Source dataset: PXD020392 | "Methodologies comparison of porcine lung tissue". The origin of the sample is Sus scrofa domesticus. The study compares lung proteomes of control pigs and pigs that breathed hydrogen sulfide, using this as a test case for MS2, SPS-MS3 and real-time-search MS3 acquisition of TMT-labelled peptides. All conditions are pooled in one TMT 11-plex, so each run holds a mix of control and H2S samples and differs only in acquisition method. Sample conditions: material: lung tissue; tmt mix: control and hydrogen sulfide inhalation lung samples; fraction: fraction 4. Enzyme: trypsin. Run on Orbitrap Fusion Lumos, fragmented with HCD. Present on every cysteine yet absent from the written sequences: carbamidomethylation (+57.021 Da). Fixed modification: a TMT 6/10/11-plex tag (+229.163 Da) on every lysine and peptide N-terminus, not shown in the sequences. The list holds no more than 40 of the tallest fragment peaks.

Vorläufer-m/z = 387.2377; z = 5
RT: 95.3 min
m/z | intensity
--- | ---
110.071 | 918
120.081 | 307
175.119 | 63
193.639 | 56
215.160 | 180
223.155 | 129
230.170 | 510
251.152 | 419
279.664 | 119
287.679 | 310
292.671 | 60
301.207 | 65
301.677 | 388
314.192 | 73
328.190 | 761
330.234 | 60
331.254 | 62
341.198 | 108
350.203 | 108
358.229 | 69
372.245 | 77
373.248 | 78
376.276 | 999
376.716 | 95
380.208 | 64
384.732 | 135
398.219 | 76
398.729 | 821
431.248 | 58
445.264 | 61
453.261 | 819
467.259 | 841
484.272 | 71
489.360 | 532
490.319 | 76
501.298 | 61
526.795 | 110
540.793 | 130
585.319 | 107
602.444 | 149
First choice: RDTPPHFLHLLK, probability 99%
Elemental formula: C85[13C]8H148N22[15N]2O20
Monoisotopic mass: 1931.1511 Da
Cleavages seen: 10 of 11
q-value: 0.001
Measured neutral mass: 1931.152 Da
Cleavage: one end was not made by the enzyme
Residues whose order the peaks leave open: L8-H9
Peaks accounted for:
110.071  immonium H
120.081  immonium F
193.639  b1++
230.170  tag ion
251.152  b2++
292.671  b3-H2O++
301.677  b3++
341.198  b4-H2O++
350.203  b4++
376.276  y1
398.219  internal-HFL
398.729  b5++
467.259  b6++
484.272  b2-NH3
489.360  y2
501.298  b2
540.793  b7++
585.319  b3-NH3
602.444  y3